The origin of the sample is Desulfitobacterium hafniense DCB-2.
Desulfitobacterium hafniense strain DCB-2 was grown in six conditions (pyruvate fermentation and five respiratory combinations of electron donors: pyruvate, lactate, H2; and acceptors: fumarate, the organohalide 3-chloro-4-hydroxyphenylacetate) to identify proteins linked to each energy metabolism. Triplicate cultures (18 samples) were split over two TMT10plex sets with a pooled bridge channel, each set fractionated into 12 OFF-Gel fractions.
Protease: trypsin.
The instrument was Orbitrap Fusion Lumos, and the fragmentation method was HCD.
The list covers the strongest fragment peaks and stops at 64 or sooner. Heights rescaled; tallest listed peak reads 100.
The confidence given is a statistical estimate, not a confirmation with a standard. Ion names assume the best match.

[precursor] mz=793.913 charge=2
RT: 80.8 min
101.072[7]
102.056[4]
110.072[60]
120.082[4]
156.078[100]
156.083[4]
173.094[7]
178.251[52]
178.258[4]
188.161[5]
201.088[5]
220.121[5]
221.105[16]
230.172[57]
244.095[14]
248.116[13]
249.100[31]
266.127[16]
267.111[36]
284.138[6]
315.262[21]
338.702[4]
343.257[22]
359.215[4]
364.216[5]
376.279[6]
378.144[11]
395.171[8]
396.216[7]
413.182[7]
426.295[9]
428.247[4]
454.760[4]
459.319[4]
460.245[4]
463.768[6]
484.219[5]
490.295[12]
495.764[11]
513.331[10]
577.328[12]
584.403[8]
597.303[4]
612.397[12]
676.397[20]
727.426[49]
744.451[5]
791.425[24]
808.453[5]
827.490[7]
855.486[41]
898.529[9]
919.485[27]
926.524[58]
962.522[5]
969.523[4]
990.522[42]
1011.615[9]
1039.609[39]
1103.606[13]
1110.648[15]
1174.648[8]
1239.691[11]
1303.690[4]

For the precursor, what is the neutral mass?
M = (m/z − 1.00728) × 2 = 1585.811 Da.

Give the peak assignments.
mz,ion
156.078,y1
110.072,immonium H
926.524,b7-CH4SO
230.172,cleaved tag
727.426,b5-CH4SO
990.522,b7
855.486,b6-CH4SO
1039.609,b8-CH4SO
267.111,y2-NH3
919.485,b6
791.425,b5
343.257,b1
315.262,a1
676.397,b4
266.127,y2-H2O
1110.648,b9-CH4SO
244.095,internal DQ
1103.606,b8
577.328,b3
612.397,b4-CH4SO
490.295,b2
1239.691,b10-CH4SO
513.331,b3-CH4SO
426.295,b2-CH4SO
1174.648,b9
395.171,y3-H2O
413.182,y3
173.094,internal AE-CO
101.072,immonium Q
284.138,y2
201.088,internal AE
962.522,a7
484.219,y4
1303.690,b10
102.056,immonium E
597.303,y5

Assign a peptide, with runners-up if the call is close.
[+229.1629]-LM[+15.9949]SVDQALAEQH
Match probability: 0.99
Alternatives: -

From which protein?
Nucleoside diphosphate kinase (ndk, B8FZD1), residues 37 to 48.